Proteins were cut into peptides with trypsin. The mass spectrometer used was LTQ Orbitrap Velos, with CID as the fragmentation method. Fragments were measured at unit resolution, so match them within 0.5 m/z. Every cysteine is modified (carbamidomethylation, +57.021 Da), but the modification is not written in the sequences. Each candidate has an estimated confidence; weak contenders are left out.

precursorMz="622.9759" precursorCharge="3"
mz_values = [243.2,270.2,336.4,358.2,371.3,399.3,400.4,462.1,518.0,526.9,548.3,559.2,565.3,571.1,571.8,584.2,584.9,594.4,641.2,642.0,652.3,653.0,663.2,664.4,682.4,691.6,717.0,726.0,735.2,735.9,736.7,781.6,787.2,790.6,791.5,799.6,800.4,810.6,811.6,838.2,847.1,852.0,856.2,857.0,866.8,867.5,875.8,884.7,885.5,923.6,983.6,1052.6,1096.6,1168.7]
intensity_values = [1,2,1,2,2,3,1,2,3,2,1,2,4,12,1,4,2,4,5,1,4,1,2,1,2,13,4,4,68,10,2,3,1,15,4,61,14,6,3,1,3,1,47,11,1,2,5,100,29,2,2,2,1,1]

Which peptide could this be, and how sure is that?
- VGLESTIDEIFDHTYK (prob. 0.99)

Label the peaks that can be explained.
526.9 = y_8^2+; 571.1 = y_14^3+; 641.2 = y_10^2+; 691.6 = y_11^2+; 726.0 = y_12-H2O^2+; 735.2 = y_12^2+; 790.6 = y_13-H2O^2+; 799.6 = y_13^2+; 810.6 = y_6; 811.6 = y_6 M+1; 847.1 = y_14-H2O^2+; 856.2 = y_14^2+; 884.7 = y_15^2+

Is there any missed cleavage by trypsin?
The peptide contains none.

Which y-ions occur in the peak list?
y6, y8, y10, y11, y12, y13, y14 and y15.